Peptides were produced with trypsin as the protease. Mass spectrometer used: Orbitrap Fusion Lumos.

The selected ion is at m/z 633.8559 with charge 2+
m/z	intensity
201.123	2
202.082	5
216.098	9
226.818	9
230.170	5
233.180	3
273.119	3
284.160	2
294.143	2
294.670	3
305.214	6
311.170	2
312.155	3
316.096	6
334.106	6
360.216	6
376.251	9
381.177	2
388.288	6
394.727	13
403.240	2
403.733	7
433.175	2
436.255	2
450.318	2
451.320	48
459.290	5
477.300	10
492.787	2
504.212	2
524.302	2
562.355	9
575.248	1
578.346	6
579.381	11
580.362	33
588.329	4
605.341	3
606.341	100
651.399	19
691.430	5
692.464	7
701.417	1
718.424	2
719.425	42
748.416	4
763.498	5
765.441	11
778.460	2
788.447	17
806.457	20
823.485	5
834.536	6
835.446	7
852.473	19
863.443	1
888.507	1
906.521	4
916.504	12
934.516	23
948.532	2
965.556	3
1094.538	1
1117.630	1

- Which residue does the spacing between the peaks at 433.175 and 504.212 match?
  The gap equals 71.037 and corresponds to alanine (A), which has a residue mass of 71.037.

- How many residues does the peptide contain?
  9 residues.

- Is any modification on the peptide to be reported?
  Affirmative: a TMTpro tag on K9.

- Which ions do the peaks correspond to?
  y1 +K[TMTpro] (451.320) | y2 +Q (579.381) | y3 +L (692.464) | y4 +A (763.498) | y5 +A (834.536) | b3 +DSM (334.106) | b4 +V (433.175) | b5 +A (504.212) | b6 +A (575.248) | y2-NH3 (562.355) | b3-H2O (316.096) | cleaved tag (305.214)

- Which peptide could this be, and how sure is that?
  * DSMVAALQK[TMTpro]	99%

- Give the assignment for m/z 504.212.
  The peak at m/z 504.212 comes from b5, that is, the first 5 residues (DSMVA), charge 1+.